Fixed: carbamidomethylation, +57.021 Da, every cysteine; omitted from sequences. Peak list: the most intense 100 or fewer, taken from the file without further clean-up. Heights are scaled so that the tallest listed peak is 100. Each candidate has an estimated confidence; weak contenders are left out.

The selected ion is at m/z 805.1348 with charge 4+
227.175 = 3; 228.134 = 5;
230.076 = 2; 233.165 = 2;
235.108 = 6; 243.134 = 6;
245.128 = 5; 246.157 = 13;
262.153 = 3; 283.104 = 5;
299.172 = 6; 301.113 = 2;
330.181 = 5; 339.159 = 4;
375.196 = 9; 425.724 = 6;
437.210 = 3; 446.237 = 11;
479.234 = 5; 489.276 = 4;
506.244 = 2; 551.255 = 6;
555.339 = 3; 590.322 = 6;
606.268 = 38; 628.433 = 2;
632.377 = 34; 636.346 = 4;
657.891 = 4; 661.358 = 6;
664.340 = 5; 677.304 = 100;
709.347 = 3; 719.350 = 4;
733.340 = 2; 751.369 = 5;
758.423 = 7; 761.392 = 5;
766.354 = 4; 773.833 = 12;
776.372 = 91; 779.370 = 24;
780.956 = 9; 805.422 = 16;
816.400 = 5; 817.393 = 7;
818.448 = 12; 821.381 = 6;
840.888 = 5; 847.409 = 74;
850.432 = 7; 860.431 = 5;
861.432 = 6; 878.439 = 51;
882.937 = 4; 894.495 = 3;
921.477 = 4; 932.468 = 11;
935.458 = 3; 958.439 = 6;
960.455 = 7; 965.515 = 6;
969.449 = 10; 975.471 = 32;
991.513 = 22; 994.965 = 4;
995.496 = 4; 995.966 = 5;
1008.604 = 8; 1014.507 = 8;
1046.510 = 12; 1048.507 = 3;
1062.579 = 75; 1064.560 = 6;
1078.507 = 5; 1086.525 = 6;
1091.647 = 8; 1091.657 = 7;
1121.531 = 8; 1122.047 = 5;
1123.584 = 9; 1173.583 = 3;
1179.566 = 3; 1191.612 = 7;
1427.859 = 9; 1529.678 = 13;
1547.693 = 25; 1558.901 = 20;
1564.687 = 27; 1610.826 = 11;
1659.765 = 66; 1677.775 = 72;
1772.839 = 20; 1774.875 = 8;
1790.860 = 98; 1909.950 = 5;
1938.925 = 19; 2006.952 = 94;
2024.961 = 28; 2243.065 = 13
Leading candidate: ELEEIHGIHCNMTLLFSFAQAVACAEAR 0.99
Precursor mass error: -1.7 ppm
Bonds covered: 16 of 27
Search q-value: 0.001
Protein's organism: Danio rerio
Identified fragments:
| m/z | ion |
|---|---|
| 677.304 | y6 |
| 1790.860 | b15 |
| 2006.952 | b17-H2O |
| 776.372 | y7 |
| 847.409 | y8 |
| 1677.775 | b14 |
| 1659.765 | b14-H2O |
| 606.268 | y5 |
| 975.471 | y9 |
| 2024.961 | b17 |
| 1564.687 | b13 |
| 1772.839 | b15-H2O |
| 2243.065 | b19 |
| 246.157 | y2 |
| 1046.510 | y10 |
| 773.833 | b13-H2O++ |
| 446.237 | y4 |
| 375.196 | y3 |
| 960.455 | b16-H2O++ |
| 243.134 | b2 |
| 235.108 | int. FS |
| 299.172 | int. QAV |
| 1086.525 | b18++ |
| 958.439 | y9-NH3 |
| 479.234 | y9-H2O++ |
| 1122.047 | b19++ |
| 751.369 | b6 |
| 766.354 | y20+++ |
| 921.477 | b8 |
| 339.159 | y6++ |
| 227.175 | int. LL |
| 733.340 | b6-H2O |

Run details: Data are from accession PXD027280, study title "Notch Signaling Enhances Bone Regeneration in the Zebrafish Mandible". Source organism: Danio rerio. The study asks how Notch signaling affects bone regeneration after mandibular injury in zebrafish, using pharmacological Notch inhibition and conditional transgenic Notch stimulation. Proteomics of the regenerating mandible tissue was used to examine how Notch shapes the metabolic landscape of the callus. Recorded for this sample: material: regenerating mandible tissue. The enzyme used for digestion was trypsin. Mass spectrometer used: Q Exactive HF. Charge deconvolution was applied to those fragments whose charge was readable.